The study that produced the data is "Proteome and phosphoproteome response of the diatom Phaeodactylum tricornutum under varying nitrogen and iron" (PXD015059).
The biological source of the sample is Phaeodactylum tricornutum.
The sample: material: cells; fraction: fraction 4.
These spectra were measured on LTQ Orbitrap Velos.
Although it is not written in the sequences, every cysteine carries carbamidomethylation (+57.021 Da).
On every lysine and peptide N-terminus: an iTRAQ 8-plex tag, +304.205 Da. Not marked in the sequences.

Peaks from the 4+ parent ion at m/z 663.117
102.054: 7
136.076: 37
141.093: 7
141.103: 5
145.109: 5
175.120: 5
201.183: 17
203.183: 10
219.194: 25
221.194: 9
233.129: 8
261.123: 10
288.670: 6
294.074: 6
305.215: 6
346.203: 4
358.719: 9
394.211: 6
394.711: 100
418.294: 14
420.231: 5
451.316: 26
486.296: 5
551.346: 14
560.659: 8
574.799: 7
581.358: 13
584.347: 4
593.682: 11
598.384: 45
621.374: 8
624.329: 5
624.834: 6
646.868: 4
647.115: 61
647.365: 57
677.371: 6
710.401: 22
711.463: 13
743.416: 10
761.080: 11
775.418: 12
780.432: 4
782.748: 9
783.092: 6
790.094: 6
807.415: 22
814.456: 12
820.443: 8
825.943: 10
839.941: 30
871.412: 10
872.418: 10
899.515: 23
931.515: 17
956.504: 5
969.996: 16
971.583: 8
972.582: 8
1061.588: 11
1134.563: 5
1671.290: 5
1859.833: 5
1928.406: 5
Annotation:
ion	m/z
y(1)	451.32
y(2)	598.38
y(3)	711.46
y(5)	971.58
y(5)++	486.30
b(1)	418.29
b(2)	581.36
b(3)	710.40
b(7)++	775.42
b(8)++	839.94
b(10)++	970.00
EDK internal	677.37
imm(E)	102.05
imm(Y)	136.08
cleaved tag	305.22
y(5) iso1	972.58
Peptide call: LYEYEDKEPYIFK
Match probability: 0.99
Elemental formula: C105[13C]21H189N24[15N]3O34
Calculated mass: 2648.4506 Da
Matched intensity: 30%
Backbone bonds with an ion: 8 of 12
Measured neutral mass: 2648.439 Da
Order not fixed by the main ion series: Y4-K7, P9-Y10